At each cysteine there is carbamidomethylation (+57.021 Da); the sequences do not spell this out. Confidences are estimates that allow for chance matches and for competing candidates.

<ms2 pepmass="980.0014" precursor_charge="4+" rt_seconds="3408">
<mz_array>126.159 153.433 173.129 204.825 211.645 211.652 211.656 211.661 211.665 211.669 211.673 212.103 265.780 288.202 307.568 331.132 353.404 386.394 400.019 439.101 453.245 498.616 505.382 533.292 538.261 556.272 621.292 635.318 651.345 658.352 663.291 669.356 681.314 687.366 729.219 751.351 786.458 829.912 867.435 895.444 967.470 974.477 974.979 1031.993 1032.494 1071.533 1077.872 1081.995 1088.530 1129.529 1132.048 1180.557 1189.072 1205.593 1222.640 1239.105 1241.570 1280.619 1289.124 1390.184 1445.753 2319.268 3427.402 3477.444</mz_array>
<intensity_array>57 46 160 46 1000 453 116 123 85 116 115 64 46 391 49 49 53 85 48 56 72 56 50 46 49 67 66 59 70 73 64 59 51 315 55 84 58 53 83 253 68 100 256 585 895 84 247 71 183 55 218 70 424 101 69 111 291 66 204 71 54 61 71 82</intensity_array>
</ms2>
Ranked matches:
1. SLSTGQLPNLQTVTVNSIDSAGIQLHPGENADSPADIR with an M+1 precursor, 0.90
Mods: none; Calculated monoisotopic mass: 3914.9610 Da; Matched intensity: 52%; Protein match: Transcription factor Sp3 (SP3, Q02447); Residues: 512-549; Order not fixed by the main ion series: S1-L7, P8-V13, T14-V15, S20-A21, G22-H26, P27-D32, S33-D36, I37-R38
Labelled peaks:
mz,ion
1032.49,y20^2 13C
1031.99,y20^2
1189.07,y23^2
288.20,y2
687.37,b7
1241.57,y12
974.98,y19^2 13C
895.44,y17^2
1132.05,y22^2
1289.12,y25^2
1088.53,y21^2
173.13,a2
974.48,y19^2
658.35,y6
453.25,internal QLPN
1180.56,y23-NH3^2
1222.64,b12-H2O
556.27,b6-H2O
621.29,y12^2
1280.62,y25-NH3^2
669.36,b7-H2O
681.31,y13-NH3^2

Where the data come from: Sample source (organism): Homo sapiens. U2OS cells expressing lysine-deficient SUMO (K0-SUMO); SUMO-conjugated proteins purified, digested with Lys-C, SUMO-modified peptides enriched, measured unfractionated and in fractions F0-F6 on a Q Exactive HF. Sample conditions: strain: U2OS; material: cells; extract: SUMO-modified peptides enriched; method: Q Exactive HF, fractionated; fraction: fraction 5. The peptide ions were fragmented by HCD.